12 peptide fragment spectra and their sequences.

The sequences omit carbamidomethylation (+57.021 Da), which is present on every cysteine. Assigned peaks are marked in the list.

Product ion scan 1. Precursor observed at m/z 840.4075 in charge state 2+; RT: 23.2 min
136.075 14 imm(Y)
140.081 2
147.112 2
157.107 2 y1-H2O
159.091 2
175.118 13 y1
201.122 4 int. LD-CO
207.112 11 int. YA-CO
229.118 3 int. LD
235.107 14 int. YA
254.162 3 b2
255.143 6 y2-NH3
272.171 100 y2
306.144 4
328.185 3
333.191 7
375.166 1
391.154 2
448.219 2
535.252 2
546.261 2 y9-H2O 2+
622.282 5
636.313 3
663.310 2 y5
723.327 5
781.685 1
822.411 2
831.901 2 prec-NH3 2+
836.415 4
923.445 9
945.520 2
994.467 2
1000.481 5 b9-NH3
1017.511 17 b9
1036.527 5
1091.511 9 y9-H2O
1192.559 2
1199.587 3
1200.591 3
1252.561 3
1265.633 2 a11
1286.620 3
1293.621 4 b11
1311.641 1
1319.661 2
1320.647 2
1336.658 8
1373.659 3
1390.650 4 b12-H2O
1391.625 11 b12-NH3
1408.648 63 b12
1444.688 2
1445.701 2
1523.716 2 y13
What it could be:
- RPPGYAFLDFEDPR (probable)
Calculated mass: 1678.8104 Da | Backbone bonds with an ion: 6 of 13 | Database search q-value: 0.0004

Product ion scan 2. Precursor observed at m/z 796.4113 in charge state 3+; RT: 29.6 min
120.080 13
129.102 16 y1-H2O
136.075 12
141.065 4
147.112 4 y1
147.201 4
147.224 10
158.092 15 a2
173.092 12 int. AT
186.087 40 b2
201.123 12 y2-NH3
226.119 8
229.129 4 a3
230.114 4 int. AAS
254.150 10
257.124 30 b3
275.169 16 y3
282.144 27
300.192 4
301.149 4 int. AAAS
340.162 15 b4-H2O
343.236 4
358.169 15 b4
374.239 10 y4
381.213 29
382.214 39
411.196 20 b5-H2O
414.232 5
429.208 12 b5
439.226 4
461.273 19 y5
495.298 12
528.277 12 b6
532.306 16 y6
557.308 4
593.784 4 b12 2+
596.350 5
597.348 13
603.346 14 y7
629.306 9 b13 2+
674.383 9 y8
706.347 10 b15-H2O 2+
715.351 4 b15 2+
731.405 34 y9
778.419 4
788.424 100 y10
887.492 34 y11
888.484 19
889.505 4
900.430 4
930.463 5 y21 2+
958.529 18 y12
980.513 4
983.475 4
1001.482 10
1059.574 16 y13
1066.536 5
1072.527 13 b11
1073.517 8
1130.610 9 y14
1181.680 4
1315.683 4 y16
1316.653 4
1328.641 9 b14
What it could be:
- NAATAVEDTAKNAATAVGGAAASVGAK (confident)
Calculated mass: 2386.2088 Da | Backbone bonds with an ion: 20 of 26 | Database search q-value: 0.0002

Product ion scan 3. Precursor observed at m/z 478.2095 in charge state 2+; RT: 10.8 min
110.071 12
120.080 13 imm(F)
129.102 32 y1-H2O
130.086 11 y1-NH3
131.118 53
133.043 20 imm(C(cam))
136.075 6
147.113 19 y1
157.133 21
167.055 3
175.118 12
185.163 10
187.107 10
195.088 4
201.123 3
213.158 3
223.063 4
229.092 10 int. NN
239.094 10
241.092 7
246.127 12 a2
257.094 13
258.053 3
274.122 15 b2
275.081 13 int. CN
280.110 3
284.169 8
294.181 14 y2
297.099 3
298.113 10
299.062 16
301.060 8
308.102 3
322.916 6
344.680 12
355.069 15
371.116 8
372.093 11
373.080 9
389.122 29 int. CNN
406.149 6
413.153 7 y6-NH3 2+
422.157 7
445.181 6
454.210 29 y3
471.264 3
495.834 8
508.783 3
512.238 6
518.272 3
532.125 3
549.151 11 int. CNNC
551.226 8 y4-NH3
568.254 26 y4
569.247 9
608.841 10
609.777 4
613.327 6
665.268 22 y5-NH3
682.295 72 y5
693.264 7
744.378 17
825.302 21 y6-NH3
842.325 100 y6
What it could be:
- LCNNCFK (confident)
Calculated mass: 954.4052 Da | Backbone bonds with an ion: 6 of 6 | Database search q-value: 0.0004

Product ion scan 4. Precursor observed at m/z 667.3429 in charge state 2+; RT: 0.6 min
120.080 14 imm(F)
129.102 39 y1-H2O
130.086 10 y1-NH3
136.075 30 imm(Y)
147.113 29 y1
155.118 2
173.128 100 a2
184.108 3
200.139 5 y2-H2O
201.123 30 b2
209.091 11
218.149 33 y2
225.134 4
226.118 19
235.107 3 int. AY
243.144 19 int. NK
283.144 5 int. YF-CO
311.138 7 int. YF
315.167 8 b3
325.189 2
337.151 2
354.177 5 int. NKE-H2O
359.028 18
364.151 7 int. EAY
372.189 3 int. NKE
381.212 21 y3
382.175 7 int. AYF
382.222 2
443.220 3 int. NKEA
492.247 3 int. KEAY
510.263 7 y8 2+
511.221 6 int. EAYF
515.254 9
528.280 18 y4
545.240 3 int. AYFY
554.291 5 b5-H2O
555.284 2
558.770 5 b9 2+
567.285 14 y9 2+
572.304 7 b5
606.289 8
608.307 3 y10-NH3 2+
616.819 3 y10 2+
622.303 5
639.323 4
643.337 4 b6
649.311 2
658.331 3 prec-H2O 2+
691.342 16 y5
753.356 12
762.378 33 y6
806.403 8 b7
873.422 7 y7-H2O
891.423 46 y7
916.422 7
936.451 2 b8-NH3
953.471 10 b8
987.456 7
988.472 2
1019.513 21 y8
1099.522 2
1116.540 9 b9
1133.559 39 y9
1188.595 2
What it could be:
- TVNKEAYFYAK (confident)
Calculated mass: 1332.6714 Da | Backbone bonds with an ion: 10 of 10 | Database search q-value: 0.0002

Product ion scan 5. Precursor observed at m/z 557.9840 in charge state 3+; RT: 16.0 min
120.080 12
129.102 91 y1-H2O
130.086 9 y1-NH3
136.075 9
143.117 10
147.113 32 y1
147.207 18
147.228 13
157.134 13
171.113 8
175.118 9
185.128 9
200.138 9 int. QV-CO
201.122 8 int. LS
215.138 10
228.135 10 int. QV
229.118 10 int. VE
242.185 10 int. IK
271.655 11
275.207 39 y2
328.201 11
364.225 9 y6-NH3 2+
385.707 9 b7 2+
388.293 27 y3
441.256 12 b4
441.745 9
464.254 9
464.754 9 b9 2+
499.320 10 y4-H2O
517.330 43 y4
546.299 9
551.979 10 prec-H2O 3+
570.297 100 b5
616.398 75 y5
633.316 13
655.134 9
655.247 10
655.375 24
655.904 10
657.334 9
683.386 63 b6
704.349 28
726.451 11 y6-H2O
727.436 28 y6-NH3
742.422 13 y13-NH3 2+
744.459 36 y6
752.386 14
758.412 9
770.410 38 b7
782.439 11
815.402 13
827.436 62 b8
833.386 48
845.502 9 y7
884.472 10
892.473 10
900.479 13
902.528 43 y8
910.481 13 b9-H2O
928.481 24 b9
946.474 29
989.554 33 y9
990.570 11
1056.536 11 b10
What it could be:
- GNRIELSGTQVEIKK (confident)
Calculated mass: 1670.9315 Da | Backbone bonds with an ion: 11 of 14 | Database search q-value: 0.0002

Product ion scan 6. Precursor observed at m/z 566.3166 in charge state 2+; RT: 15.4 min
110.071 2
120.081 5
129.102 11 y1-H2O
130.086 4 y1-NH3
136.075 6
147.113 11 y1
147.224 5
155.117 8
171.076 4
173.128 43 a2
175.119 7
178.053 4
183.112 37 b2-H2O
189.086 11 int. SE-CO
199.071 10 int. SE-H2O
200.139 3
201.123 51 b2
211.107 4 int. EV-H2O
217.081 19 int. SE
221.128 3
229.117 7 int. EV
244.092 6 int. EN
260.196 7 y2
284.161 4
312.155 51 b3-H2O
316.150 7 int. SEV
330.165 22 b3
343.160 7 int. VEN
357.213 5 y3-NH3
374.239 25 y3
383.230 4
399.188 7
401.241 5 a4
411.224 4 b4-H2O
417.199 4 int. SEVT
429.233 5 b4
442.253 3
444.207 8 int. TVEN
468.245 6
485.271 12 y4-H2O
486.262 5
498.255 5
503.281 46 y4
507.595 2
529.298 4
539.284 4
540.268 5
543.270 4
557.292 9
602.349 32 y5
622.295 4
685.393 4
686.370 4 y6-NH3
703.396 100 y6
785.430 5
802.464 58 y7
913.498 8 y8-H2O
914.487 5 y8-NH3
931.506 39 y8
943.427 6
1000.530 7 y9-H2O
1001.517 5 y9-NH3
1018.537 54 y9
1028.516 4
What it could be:
- LSEVTVENLK (confident)
Calculated mass: 1130.6183 Da | Backbone bonds with an ion: 9 of 9 | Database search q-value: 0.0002

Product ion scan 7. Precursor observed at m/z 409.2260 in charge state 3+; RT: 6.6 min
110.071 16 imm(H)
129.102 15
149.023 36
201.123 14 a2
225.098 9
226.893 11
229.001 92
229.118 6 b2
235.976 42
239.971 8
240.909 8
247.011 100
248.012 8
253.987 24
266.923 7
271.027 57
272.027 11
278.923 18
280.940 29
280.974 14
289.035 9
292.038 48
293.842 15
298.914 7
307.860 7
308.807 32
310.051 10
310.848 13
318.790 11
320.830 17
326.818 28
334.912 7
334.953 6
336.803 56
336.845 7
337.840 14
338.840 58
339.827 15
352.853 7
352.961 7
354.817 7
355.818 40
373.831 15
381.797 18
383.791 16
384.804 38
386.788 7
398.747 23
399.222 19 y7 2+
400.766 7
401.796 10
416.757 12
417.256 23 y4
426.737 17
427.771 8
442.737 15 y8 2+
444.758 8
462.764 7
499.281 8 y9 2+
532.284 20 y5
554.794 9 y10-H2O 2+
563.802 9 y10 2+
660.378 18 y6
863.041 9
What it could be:
- VELSHKDKGGR (probable)
Calculated mass: 1224.6575 Da | Backbone bonds with an ion: 7 of 10 | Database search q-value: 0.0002

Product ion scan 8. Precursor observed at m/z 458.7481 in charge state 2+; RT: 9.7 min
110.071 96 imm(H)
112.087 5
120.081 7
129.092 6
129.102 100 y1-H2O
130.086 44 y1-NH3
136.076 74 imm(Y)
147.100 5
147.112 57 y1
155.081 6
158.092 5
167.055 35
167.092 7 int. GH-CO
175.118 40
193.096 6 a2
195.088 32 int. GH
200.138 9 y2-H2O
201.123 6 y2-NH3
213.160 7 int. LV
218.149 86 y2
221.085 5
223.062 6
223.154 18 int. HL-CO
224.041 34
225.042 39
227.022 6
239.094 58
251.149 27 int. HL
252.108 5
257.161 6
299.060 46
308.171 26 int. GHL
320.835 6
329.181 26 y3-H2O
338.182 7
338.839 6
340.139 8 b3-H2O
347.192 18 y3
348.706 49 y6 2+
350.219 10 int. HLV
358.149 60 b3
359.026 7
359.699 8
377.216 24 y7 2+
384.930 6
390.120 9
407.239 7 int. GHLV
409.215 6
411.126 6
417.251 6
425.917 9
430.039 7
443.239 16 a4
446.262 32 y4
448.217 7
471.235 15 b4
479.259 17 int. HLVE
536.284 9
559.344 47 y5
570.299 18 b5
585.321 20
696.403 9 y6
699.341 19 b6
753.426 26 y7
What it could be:
- YGHLVEAK (confident)
Calculated mass: 915.4814 Da | Backbone bonds with an ion: 7 of 7 | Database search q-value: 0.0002

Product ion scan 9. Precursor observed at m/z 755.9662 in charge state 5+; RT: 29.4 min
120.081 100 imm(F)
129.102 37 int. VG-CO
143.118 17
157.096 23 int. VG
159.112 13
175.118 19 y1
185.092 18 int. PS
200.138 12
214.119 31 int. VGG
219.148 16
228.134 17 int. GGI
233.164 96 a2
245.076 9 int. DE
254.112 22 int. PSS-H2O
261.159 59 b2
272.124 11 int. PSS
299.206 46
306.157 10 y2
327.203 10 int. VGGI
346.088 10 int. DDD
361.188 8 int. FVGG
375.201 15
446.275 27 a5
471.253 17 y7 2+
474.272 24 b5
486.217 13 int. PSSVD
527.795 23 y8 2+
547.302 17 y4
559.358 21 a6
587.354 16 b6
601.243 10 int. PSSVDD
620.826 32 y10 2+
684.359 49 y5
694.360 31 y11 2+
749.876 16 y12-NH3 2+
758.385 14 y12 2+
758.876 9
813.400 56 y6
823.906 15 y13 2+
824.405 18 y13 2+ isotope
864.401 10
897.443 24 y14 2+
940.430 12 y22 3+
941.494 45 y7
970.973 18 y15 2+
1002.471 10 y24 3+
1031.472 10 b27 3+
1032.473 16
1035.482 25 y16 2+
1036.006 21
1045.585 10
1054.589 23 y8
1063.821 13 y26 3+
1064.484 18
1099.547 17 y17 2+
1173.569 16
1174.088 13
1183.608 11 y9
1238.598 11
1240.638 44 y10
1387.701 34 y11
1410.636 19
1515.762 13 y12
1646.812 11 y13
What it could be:
- IFVGGIPSSVDDDEFKEFFMQFGELKEHQIMR (confident)
Calculated mass: 3774.8062 Da | Backbone bonds with an ion: 21 of 31 | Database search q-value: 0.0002

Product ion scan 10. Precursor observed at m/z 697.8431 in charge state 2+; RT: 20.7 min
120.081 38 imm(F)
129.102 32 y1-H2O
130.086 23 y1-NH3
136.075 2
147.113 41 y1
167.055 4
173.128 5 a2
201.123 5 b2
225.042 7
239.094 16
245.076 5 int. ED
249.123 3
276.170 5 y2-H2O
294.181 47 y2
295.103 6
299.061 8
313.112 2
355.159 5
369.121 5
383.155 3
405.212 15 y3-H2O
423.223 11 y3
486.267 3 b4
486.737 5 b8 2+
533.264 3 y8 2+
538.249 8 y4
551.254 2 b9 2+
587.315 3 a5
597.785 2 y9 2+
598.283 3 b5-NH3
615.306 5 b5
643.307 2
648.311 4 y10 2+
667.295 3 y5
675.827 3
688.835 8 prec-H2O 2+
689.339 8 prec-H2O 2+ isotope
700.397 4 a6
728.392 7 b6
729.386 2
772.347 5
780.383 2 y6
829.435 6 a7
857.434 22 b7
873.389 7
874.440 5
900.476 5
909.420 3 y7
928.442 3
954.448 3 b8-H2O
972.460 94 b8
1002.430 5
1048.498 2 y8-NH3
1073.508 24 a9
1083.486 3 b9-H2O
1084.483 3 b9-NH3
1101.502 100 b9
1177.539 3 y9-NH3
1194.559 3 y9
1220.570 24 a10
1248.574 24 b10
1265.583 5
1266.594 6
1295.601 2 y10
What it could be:
- VTERELEDEFK (confident)
Calculated mass: 1393.6725 Da | Backbone bonds with an ion: 10 of 10 | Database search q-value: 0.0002

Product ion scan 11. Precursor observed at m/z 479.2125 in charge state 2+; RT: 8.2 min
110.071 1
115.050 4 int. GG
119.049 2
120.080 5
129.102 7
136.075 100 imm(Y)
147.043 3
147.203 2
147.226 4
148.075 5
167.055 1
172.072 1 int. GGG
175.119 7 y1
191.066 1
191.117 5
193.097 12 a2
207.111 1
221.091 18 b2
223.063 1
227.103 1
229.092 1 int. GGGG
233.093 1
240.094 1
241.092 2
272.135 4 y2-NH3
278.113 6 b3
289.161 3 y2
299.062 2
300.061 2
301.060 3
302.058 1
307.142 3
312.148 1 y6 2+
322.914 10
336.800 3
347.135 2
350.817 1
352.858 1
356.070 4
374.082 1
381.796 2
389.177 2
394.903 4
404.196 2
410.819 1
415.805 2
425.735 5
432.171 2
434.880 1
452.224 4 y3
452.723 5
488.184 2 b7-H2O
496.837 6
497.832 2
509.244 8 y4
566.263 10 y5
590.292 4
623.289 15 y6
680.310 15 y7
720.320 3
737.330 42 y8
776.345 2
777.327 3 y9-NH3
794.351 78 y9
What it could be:
- YGGGGGGYNR (confident)
Calculated mass: 956.4100 Da | Backbone bonds with an ion: 9 of 9 | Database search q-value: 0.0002

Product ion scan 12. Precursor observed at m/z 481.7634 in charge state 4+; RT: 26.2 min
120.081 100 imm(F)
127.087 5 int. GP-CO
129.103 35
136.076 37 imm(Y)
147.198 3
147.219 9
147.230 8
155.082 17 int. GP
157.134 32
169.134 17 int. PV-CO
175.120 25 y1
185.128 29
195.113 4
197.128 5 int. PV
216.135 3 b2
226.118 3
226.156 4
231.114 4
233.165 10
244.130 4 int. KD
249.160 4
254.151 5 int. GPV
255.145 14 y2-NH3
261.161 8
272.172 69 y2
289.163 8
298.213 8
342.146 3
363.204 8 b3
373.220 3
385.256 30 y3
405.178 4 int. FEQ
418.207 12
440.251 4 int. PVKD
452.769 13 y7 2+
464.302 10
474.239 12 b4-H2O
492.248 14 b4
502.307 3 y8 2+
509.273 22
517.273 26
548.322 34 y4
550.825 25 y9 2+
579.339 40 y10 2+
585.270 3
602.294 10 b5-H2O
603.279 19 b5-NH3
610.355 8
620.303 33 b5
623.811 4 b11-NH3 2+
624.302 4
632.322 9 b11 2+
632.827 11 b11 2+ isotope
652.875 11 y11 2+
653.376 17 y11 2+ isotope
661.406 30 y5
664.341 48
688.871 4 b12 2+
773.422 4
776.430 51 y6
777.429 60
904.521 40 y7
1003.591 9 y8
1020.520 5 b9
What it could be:
- KSFEQFGPVKDIYLPR (confident)
Calculated mass: 1923.0254 Da | Backbone bonds with an ion: 14 of 15 | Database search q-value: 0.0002

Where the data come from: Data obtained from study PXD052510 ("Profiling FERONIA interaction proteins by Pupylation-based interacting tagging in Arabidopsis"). Source organism: Arabidopsis thaliana. Conditions of this sample: strain: Col-0; extract: anti-FLAG immunoprecipitation of pupylated proteins. The digesting enzyme was trypsin. Note that the data were acquired on Orbitrap Fusion Lumos with HCD fragmentation.